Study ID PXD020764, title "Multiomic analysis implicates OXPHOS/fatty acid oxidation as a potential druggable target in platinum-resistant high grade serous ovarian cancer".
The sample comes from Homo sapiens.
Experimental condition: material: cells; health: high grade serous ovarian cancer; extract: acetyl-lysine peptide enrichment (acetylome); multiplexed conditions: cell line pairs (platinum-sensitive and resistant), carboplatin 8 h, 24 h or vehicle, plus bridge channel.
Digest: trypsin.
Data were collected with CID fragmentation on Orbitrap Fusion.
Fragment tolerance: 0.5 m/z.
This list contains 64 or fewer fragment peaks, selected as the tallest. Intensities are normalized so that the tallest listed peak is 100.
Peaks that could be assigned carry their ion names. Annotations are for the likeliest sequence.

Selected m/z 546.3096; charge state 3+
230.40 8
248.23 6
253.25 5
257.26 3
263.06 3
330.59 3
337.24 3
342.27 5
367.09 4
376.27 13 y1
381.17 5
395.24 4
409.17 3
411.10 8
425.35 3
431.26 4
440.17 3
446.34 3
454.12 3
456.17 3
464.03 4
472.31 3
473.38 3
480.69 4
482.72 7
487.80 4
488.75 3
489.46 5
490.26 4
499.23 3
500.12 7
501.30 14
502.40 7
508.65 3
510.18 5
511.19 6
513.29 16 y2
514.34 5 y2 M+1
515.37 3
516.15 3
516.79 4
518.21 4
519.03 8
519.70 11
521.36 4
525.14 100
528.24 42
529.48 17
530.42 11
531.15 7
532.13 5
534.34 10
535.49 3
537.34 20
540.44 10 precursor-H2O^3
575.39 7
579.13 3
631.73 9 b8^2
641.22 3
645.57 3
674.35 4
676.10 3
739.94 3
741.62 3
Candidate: (tmt)-LYATM(ox)EK(ac)HK(tmt)
Certainty: 90%
Chemical formula: C68[13C]8H123N15[15N]2O20S; Calculated monoisotopic mass: 1635.9060 Da; Bonds covered: 2 of 8; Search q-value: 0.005; Neutral mass: 1635.907 Da